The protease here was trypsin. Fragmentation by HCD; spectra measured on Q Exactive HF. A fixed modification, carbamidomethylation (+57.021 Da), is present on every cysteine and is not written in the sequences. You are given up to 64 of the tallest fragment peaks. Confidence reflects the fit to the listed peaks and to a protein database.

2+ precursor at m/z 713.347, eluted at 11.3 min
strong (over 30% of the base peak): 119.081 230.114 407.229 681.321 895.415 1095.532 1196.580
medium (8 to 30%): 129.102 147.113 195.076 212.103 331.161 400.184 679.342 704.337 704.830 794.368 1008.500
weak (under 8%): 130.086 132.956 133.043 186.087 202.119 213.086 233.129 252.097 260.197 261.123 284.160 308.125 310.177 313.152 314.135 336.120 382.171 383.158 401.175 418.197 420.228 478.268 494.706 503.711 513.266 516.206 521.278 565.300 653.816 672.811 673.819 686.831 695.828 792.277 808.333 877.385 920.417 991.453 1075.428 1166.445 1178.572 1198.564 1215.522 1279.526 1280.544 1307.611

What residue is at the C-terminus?
Lysine, K.

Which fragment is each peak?
y(1)-H2O: 129.102
y(1)-NH3: 130.086
y(1): 147.113
a(2): 202.119
b(2)-H2O: 212.103
b(2)-NH3: 213.086
b(2): 230.114
internal PY-CO: 233.129
internal PY: 261.123
y(2): 310.177
b(3)-H2O: 313.152
b(3)-NH3: 314.135
b(3): 331.161
b(4)-H2O: 400.184
y(3): 407.229
b(4): 418.197
y(4): 478.268
b(5)-H2O: 513.266
y(5): 565.300
y(12)-H2O++: 653.816
y(6): 679.342
parent-H2O++: 704.337
parent-NH3++: 704.830
y(7): 794.368
y(8): 895.415
y(9): 1008.500
y(10): 1095.532
y(11)-H2O: 1178.572
y(11): 1196.580
y(12)-NH3: 1307.611

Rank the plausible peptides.
TQTSITDNSAPYK
Est. probability: 0.99
Lower-ranked matches: none close

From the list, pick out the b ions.
b2, b3 and b4.

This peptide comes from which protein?
Signal recognition particle receptor subunit beta (srprb, A0A8D3CQL6), residues 122 to 134 (not unique: other genes encoding it, 2).

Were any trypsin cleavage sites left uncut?
None were missed.